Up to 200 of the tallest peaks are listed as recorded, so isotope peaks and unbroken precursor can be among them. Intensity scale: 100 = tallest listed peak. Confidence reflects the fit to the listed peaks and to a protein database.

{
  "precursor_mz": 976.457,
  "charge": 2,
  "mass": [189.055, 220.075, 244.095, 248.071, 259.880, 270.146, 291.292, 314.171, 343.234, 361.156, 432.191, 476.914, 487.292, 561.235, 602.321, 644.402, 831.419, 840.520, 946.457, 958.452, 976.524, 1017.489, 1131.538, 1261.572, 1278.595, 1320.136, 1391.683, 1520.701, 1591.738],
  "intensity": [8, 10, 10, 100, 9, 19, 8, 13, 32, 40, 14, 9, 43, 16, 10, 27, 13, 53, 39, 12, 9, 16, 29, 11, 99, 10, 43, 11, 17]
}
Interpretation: SC[+57.0215]IAEIFNADQTDGSPVK - 99%
Monoisotopic mass: 1950.8993 Da
Bond coverage: 12 of 17
Measured neutral mass: 1950.899 Da
Assignments: 248.071 is b2+ | 1278.595 is y12+ | 487.292 is y5+ | 1391.683 is y13+ | 361.156 is b3+ | 946.457 is y9+ | 343.234 is y3+ | 1131.538 is y11+ | 1591.738 is y15+ | 1017.489 is y10+ | 561.235 is b5+ | 432.191 is b4+ | 314.171 is internal-IAE | 831.419 is y8+ | 1520.701 is y14+ | 1261.572 is y12-NH3+ | 244.095 is internal-DQ | 602.321 is y6+ | 220.075 is a2+

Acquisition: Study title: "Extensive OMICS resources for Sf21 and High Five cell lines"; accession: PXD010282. Organisms in this study: Spodoptera frugiperda and Trichoplusia ni. Experimental condition: strain: High Five; material: cells; extract: tryptic peptides, high pH reversed-phase prefractionated; method: MaxQuant Andromeda peak list, HCD FTMS. Enzyme used for proteolysis: trypsin. Fragment m/z values are singly charged equivalents where a charge could be assigned, and as recorded otherwise.